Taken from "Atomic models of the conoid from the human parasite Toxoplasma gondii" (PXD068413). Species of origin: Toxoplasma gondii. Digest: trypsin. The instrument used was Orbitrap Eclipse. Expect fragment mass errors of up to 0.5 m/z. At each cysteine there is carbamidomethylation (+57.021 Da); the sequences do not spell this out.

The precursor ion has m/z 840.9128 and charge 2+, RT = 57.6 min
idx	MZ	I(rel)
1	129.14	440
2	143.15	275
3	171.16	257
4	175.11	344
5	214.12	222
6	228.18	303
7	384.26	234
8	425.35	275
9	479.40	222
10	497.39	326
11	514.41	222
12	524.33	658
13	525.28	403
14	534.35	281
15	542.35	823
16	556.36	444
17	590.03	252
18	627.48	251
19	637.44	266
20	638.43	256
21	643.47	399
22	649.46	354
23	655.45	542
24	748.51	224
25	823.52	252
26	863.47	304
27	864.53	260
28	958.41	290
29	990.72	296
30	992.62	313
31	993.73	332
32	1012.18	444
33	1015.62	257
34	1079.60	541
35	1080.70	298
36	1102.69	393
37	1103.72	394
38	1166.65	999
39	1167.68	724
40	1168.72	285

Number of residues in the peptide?
Peptide length = 16 residues.

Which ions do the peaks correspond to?
143.15 a2, 171.16 b2, 175.11 y1, 228.18 b3, 384.26 b5-18, 534.35 y4, 649.46 y5, 748.51 y6, 863.47 y7, 992.62 y8, 1079.60 y9, 1080.70 y9+i, 1166.65 y10, 1167.68 y10+i

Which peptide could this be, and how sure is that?
AVGSSLSSEDVDLM[+15.9949]VR - 0.99

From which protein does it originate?
EF hand domain-containing protein (TGME49_220140, A0A125YIP9), residues 183 to 198.

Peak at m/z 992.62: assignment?
m/z 992.62 corresponds to y8, i.e. the last 8 residues (EDVDLMVR), charge 1+.

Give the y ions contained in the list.
y1, y4, y5, y6, y7, y8, y9 and y10.

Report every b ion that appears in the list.
b2 and b3.